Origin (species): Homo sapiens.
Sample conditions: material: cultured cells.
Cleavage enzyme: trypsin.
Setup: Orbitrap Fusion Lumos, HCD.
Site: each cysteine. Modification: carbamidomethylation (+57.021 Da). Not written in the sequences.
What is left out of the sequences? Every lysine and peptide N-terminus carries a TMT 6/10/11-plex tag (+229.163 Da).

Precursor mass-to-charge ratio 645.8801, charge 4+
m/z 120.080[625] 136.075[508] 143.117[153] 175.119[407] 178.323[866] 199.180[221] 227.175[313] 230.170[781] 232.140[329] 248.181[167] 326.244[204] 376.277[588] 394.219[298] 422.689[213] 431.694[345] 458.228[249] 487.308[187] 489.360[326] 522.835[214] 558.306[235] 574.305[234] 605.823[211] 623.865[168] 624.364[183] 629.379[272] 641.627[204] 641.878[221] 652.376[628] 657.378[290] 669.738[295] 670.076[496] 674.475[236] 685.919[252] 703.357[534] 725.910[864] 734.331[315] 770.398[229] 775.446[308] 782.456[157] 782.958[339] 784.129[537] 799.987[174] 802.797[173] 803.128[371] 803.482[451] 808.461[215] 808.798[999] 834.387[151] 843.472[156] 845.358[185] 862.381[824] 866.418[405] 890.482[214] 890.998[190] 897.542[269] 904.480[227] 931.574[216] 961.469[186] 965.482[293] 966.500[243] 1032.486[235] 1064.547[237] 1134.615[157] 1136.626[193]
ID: SQEGRPVQVIGALIGKQEGR
Confidence in the match: 90%
Modified residues: only the fixed ones | Chemical formula: C106[13C]8H196N32[15N]2O33 | Bonds covered: 7 of 19 | Protein match: COP9 signalosome complex subunit 6 (COPS6, Q7L5N1) | Protein positions: 60-79 | Species: Homo sapiens | Neutral mass: 2579.491 Da
Peak assignments:
m/z 120.080[625] [unknown] 136.075[508] [unknown] 143.117[153] [unknown] 175.119[407] [y1] 178.323[866] [unknown] 199.180[221] [unknown] 227.175[313] [unknown] 230.170[781] [tag ion] 232.140[329] [y2] 248.181[167] [unknown] 326.244[204] [unknown] 376.277[588] [unknown] 394.219[298] [b5^2+] 422.689[213] [unknown] 431.694[345] [unknown] 458.228[249] [unknown] 487.308[187] [unknown] 489.360[326] [unknown] 522.835[214] [unknown] 558.306[235] [unknown] 574.305[234] [b3] 605.823[211] [unknown] 623.865[168] [unknown] 624.364[183] [unknown] 629.379[272] [y10^2+] 641.627[204] [parent-NH3^4+] 641.878[221] [parent-NH3^4+ M+1] 652.376[628] [unknown] 657.378[290] [unknown] 669.738[295] [y17^3+] 670.076[496] [y17^3+ M+1] 674.475[236] [unknown] 685.919[252] [y11^2+] 703.357[534] [unknown] 725.910[864] [unknown] 734.331[315] [unknown] 770.398[229] [b5-NH3] 775.446[308] [unknown] 782.456[157] [unknown] 782.958[339] [b13^2+] 784.129[537] [unknown] 799.987[174] [unknown] 802.797[173] [b19^3+] 803.128[371] [b19^3+ M+1] 803.482[451] [unknown] 808.461[215] [unknown] 808.798[999] [unknown] 834.387[151] [unknown] 843.472[156] [unknown] 845.358[185] [unknown] 862.381[824] [unknown] 866.418[405] [unknown] 890.482[214] [unknown] 890.998[190] [unknown] 897.542[269] [y15^2+] 904.480[227] [unknown] 931.574[216] [unknown] 961.469[186] [unknown] 965.482[293] [unknown] 966.500[243] [unknown] 1032.486[235] [unknown] 1064.547[237] [unknown] 1134.615[157] [unknown] 1136.626[193] [unknown]